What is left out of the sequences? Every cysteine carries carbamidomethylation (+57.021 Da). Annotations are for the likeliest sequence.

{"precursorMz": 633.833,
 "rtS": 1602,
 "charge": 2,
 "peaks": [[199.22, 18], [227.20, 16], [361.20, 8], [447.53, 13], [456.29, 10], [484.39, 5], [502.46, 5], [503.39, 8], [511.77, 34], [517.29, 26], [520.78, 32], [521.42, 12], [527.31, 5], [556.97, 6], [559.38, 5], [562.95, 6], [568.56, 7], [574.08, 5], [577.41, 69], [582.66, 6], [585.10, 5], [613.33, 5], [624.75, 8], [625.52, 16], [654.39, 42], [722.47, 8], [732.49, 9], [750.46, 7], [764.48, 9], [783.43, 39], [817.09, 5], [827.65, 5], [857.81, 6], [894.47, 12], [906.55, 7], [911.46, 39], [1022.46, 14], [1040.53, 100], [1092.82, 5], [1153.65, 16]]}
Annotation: y2 +WR (361.20), y4 +GV (517.29), y5 +H (654.39), y6 +E (783.43), y7 +Q (911.46), y8 +E (1040.53), y8(2+) (520.78), y9 +L (1153.65), y9(2+) (577.41), b2 +IL (227.20), b4 +EQ (484.39), b5 +E (613.33), b6 +H (750.46), b8 +GV (906.55), y7-NH3 (894.47), y7-H2O(2+) (447.53), y8-H2O (1022.46), y8-H2O(2+) (511.77), b6-H2O (732.49), a2 (199.22), a6 (722.47), a4 or y7(2+) (456.29), p-H2O(2+) (624.75)
First choice: ILEQEHGVWR
Posterior probability: 50%
Also possible: IIEQEHGVWR 50%
I/L variants: identical fragment masses.
Neutral mass: 1265.651 Da

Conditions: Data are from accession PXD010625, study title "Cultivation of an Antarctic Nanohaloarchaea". Sample conditions: run type: fraction series; organism: Candidatus Nanohaloarchaeum antarcticus with Halorubrum lacusprofundi (enrichment co-culture); material: cells (whole cell protein extract); extract: SDS-PAGE gel slice, in-gel trypsin digest; fraction: gel slice below 52 kDa. Digestion: trypsin. For these measurements the instrument was Orbitrap Fusion Lumos. Fragment tolerance: 0.5 m/z.